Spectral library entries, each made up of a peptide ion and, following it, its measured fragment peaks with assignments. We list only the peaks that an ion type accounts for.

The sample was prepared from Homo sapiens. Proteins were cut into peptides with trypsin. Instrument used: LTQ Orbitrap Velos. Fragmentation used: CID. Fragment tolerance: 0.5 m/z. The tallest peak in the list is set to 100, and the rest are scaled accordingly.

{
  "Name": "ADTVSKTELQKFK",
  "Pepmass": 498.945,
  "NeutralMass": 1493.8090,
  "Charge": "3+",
  "ions": {"270.14": [6, "b3-H2O"], "288.24": [6, "b3"], "341.29": [6, "y8+++"], "437.09": [26, "y11+++"], "554.96": [65, "y9++"], "604.60": [41, "y10++"], "655.14": [100, "y11++"], "674.86": [7, "b12++"], "712.59": [18, "y12++"]}
}
Estimated confidence: 99%

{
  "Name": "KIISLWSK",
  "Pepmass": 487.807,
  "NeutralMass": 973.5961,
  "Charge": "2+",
  "ions": {"224.14": [5, "b2-H2O"], "225.13": [7, "b2-NH3"], "234.11": [7, "y2"], "242.24": [5, "b2"], "337.24": [5, "b3-H2O"], "355.35": [5, "b3"], "420.23": [10, "y3"], "533.38": [5, "y4"], "620.35": [28, "y5"], "621.33": [12, "y5 isotope"], "715.41": [7, "y6-H2O"], "733.47": [100, "y6"], "734.46": [29, "y6 isotope"], "846.58": [56, "y7"], "847.66": [16, "y7 isotope"]}
}
Estimated confidence: 99%